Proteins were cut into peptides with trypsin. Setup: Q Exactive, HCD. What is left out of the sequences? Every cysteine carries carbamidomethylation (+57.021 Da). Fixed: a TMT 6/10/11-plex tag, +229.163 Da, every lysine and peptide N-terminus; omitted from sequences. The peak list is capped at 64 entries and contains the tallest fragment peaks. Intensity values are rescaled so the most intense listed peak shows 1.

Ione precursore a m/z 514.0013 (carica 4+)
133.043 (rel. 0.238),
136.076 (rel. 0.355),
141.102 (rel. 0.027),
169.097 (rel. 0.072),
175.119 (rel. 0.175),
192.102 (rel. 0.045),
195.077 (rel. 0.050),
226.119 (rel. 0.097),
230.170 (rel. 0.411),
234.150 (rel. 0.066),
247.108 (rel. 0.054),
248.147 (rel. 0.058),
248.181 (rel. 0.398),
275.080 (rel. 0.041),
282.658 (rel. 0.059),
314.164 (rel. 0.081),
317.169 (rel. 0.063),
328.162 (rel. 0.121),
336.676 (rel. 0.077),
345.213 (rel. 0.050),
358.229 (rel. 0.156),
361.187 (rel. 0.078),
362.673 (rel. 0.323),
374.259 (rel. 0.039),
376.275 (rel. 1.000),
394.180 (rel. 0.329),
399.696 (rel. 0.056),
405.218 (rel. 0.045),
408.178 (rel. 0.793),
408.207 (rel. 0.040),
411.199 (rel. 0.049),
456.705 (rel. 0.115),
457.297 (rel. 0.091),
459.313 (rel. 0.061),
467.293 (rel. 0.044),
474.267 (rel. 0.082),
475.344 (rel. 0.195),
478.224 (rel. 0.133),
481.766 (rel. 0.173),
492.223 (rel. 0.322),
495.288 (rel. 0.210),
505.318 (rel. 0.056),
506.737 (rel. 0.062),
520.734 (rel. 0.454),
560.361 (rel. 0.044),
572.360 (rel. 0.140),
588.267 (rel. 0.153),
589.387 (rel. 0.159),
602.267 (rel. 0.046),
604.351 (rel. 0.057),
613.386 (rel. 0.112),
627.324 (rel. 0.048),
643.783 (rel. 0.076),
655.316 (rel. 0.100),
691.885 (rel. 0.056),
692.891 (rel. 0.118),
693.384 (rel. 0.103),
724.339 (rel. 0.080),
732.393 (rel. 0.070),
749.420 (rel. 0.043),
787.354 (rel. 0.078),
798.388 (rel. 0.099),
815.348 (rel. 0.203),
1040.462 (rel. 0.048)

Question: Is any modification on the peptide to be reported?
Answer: No, none.

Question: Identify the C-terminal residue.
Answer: Lysine, written K.

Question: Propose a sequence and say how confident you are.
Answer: QHCCPAGYTCNVK - firm, 99%

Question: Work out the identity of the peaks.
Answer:
376.275 → y1 +K
475.344 → y2 +V
589.387 → y3 +N
749.420 → y4 +C
358.229 → b1 +Q
495.288 → b2 +H
248.147 → b2^2
655.316 → b3 +C
328.162 → b3^2
815.348 → b4 +C
408.178 → b4^2
456.705 → b5^2 +P
492.223 → b6^2 +A
1040.462 → b7 +G
520.734 → b7^2
602.267 → b8^2 +Y
572.360 → y3-17
732.393 → y4-17
643.783 → b9-18^2
467.293 → a2
627.324 → a3
787.354 → a4
141.102 → internal-PA-28
169.097 → internal-PA
226.119 → internal-PAG
275.080 → internal-CN
133.043 → imm C(cam)
136.076 → imm Y
230.170 → intact tag

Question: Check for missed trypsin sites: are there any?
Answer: No, none.

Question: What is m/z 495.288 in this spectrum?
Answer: The peak at m/z 495.288 belongs to b2, i.e. the first 2 residues (QH), charge 1+.